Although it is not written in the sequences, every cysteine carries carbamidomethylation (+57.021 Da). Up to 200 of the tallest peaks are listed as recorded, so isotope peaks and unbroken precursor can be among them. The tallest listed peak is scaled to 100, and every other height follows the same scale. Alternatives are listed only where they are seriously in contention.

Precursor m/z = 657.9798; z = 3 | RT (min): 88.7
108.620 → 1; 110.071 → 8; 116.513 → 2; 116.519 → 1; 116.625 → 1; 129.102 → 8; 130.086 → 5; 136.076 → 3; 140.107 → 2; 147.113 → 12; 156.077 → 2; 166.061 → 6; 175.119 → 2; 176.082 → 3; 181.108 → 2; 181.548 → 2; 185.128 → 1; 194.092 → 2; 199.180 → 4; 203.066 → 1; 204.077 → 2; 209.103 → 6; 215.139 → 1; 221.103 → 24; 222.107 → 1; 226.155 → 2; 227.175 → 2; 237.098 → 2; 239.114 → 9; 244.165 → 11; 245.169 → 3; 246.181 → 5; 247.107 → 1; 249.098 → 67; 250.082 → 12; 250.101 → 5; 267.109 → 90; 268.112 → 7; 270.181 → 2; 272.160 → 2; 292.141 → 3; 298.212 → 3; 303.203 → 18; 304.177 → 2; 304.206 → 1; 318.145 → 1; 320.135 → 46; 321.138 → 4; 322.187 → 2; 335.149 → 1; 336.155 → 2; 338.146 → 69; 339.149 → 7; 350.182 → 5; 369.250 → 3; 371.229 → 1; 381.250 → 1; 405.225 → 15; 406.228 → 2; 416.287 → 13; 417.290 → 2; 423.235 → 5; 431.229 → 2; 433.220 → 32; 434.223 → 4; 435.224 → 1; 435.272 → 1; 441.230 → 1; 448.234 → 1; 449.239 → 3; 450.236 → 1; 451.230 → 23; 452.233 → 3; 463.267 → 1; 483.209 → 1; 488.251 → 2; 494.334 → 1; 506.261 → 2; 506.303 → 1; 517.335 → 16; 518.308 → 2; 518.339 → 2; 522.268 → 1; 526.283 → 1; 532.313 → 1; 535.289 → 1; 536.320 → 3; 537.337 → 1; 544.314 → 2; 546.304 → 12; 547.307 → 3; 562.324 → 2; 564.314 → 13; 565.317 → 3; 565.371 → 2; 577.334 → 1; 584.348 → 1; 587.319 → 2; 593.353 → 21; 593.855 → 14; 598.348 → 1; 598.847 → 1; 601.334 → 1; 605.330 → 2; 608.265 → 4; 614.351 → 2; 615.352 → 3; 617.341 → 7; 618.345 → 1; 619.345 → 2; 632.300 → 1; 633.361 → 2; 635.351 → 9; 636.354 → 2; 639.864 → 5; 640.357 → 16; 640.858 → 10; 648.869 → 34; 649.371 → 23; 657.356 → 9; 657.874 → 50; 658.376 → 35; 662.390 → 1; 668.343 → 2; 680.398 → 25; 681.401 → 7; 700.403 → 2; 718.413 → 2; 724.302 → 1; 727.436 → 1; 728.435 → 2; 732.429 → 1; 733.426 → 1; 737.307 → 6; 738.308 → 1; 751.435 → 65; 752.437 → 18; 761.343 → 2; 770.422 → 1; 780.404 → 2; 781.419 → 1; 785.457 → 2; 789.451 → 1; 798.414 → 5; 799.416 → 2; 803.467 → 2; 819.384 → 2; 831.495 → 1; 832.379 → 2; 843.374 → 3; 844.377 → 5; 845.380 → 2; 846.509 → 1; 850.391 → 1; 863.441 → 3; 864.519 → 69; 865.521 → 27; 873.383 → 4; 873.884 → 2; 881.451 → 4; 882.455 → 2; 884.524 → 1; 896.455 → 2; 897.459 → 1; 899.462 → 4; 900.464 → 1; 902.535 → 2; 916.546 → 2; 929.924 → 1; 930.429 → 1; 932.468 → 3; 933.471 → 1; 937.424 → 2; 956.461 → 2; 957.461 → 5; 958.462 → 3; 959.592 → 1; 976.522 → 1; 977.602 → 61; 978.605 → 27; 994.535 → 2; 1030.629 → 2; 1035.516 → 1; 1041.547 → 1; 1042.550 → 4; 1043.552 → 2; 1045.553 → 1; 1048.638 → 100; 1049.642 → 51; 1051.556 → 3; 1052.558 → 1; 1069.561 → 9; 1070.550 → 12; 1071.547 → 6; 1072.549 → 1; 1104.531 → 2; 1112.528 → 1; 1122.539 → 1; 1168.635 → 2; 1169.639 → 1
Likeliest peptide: no reliable match

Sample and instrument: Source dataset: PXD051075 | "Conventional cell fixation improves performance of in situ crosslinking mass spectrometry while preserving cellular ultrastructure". The study covers Escherichia coli and Homo sapiens. The study tests whether pre-fixing cells with 4% formaldehyde, optionally followed by Triton X-100 permeabilization, preserves cell structure and improves in situ protein labeling and crosslinking for crosslinking mass spectrometry. These runs are monovalent NHS-ester labeling experiments in A549 lung carcinoma cells, comparing live cells with formaldehyde-fixed and fixed plus permeabilized cells, to measure the percent of the proteome labeled. The sample: strain: A549; material: cells; treatment: 4% formaldehyde fixation; dose: 1 mM labeling reagent; time: 30 min labeling; medium: Ham's F-12K with 10% FBS. Protein cleavage by trypsin. Fragmentation by HCD; spectra measured on Orbitrap Eclipse.